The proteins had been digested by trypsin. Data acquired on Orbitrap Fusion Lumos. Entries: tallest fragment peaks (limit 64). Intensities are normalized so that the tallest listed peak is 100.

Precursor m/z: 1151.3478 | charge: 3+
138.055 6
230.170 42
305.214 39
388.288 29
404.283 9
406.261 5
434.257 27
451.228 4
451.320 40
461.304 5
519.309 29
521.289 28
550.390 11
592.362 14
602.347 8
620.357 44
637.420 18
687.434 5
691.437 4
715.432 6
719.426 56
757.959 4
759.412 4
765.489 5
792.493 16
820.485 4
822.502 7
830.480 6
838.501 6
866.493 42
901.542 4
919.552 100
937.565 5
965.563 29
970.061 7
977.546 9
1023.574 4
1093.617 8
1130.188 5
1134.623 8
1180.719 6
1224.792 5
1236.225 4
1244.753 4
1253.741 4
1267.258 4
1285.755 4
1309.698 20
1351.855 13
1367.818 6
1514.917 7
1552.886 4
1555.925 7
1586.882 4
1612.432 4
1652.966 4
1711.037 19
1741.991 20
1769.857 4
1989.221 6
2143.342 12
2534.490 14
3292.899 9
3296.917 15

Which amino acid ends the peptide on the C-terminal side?
That is lysine (K).

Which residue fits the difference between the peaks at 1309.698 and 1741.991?
Delta = 432.293; match: lysine (K) with a TMTpro tag (residue mass 432.302).

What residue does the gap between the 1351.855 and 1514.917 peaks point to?
Taking the difference yields 163.062, in agreement with tyrosine (Y), residue mass 163.063.

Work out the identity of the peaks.
y1 +K(+304.21) 451.320, y2 +V 550.390, y3 +S 637.420, y5 +GQ 822.502, y6 +P 919.552, y7 +K(+304.21) 1351.855, y8 +Y 1514.917, y8^2 757.959, y10 +PV 1711.037, y11 +K(+304.21) 2143.342, b1 +(+304.21)-E 434.257, b2 +S 521.289, b3 +V 620.357, b4 +V 719.426, b5 +F 866.493, b6 +V 965.563, b7 +Q 1093.617, b9 +TD 1309.698, b10 +K(+304.21) 1741.991, y6-H2O 901.542, b3-H2O 602.347, a1 406.261, a3 592.362, a5 838.501, a6 937.565, int K(+304.21)PVY 792.493, whole tag 305.214

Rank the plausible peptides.
(+304.21)-ESVVFVQTDK(+304.21)PVYK(+304.21)PGQSVK(+304.21)
Conf.: very strong

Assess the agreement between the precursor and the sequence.
Theoretical m/z 1151.3484; mass error -0.5 ppm.

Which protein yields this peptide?
Murinoglobulin-1 (Mug1, P28665), residues 126 to 145 (shared; other genes: 2).

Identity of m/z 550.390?
That peak, m/z 550.390, is y2: the last 2 residues (VK), charge 1+.